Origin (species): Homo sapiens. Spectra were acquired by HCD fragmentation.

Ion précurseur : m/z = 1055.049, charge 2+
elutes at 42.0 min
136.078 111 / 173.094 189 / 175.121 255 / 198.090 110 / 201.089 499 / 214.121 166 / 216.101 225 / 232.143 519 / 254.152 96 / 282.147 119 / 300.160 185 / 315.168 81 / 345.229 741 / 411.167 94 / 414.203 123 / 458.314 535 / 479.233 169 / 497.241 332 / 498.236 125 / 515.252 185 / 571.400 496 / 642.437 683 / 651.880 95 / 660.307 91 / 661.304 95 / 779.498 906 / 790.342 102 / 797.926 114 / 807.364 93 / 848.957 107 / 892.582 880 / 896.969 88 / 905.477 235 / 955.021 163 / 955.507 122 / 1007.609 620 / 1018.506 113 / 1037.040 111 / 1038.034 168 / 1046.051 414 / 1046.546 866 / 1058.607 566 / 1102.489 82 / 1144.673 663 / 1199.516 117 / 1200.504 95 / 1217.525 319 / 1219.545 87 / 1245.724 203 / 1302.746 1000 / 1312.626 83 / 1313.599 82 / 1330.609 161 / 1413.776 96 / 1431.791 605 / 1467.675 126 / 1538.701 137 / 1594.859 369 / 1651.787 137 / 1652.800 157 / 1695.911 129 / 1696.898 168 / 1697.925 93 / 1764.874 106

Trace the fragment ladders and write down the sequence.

The uncharged mass of the precursor at m/z 1055.049 (2+) is 2108.083 Da.

y ladder, read from the C-terminal end, beginning with water plus a proton (19.018):
y1 175.121: +156.103 = R
y2 232.143: +57.022 = G
y3 345.229: +113.086 = L/I
y4 458.314: +113.085 = L/I
y5 571.400: +113.086 = L/I
y6 642.437: +71.037 = A
y7 779.498: +137.061 = H
y8 892.582: +113.084 = L/I
y9 1007.609: +115.027 = D
y10 1144.673: +137.064 = H
y11 1245.724: +101.051 = T
y12 1302.746: +57.022 = G
y13 1431.791: +129.045 = E
y14 1594.859: +163.068 = Y
y15 1695.911: +101.052 = T
The gap from the last y ion to the whole peptide (MH+) is 413.18, which corresponds to a stretch of undetermined residues

Beginning at a proton (1.007), read the b ions from the N-terminus:
b2 201.089: +200.082 = possibly A + E (order not shown)
b3 300.160: +99.071 = V
b4 414.203: +114.043 = N
b5 515.252: +101.049 = T
b7 807.364: +292.112 = possibly E + Y (order not shown)
b? 1102.489: +295.125 = a stretch of undetermined residues
b? 1217.525: +115.036 = D
b? 1330.609: +113.084 = L/I
b? 1467.675: +137.066 = H
b? 1538.701: +71.026 = A
b? 1651.787: +113.086 = L/I
b? 1764.874: +113.087 = L/I
Subtracting water and the last b ion from MH+: 326.21 = a stretch of undetermined residues

From these steps alone: (200.082 Da)VNTYEGTHDLHALLLGR. Mass does not tell L from I, so L stands for either.

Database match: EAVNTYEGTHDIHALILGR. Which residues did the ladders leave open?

Gap 200.082 -> EA (200.080)
The peptide's calculated mass is 2108.065 Da.

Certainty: confident
Peak labels:
mz,ion
136.078,imm(Y)
173.094,a2
175.121,y1
198.090,internal NT-H2O
201.089,b2
214.121,internal VN
216.101,internal NT
232.143,y2
282.147,b3-H2O
300.160,b3
315.168,internal VNT
345.229,y3
411.167,internal GTHD
414.203,b4
458.314,y4
497.241,b5-H2O
515.252,b5
571.400,y5
642.437,y6
651.880,y12²⁺
660.307,b6-H2O
779.498,y7
790.342,b7-NH3
797.926,y14²⁺
807.364,b7
892.582,y8
896.969,y16-NH3²⁺
905.477,y16²⁺
955.021,y17²⁺
1007.609,y9
1046.051,p-H2O²⁺
1046.546,p-NH3²⁺
1102.489,b10
1144.673,y10
1199.516,b11-H2O
1200.504,b11-NH3
1217.525,b11
1245.724,y11
1302.746,y12
1330.609,b12
1413.776,y13-H2O
1431.791,y13
1467.675,b13
1538.701,b14
1594.859,y14
1651.787,b15
1652.800,b15+i
1695.911,y15
1764.874,b16